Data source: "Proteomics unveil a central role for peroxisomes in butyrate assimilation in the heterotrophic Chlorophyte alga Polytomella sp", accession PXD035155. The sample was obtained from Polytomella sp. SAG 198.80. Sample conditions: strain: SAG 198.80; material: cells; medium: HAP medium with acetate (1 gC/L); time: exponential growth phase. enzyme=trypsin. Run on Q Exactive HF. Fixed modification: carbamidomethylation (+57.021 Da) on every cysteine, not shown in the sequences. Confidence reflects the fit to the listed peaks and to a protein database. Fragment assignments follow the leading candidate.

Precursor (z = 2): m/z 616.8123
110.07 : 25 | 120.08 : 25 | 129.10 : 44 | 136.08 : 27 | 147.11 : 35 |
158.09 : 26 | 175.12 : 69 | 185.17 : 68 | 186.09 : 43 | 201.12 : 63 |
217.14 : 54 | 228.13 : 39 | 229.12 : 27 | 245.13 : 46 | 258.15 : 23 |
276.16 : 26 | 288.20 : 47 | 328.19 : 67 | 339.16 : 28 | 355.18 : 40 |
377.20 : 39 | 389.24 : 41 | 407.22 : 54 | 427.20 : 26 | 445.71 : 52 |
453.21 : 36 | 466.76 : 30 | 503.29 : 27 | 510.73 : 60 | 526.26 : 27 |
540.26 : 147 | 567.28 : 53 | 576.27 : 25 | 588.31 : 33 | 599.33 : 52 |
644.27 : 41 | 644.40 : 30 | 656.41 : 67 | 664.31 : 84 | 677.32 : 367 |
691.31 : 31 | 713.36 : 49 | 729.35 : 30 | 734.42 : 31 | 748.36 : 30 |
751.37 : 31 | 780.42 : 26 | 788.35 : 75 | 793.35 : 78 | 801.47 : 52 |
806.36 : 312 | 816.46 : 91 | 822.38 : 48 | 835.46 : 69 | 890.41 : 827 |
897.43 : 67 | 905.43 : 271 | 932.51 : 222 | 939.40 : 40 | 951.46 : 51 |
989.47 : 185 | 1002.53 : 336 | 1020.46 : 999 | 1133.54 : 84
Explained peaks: 175.12 y1 | 377.20 y3 | 540.26 y4 | 677.32 y5 | 339.16 y5++ | 806.36 y6 | 905.43 y7 | 1020.46 y8 | 510.73 y8++ | 1133.54 y9 | 567.28 y9++ | 328.19 b3 | 158.09 y1-NH3 | 788.35 y6-H2O | 185.17 a2 | 201.12 int ID-CO | 229.12 int ID | 110.07 imm. H | 136.08 imm. Y
Best match: VIDVEHYAMR, probability 99%
Mods: none
Formula: C54H85N15O16S
Precursor mass error: +6.6 ppm
Matched intensity: 46%
Cleavages seen: 8 of 9
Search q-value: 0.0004
Source protein: Uncharacterized protein (PPAR00522_LOCUS1817, A0A7S0UKN2)
Position in protein: 25-34
Measured neutral mass: 1231.610 Da
Order not fixed by the main ion series: A8-M9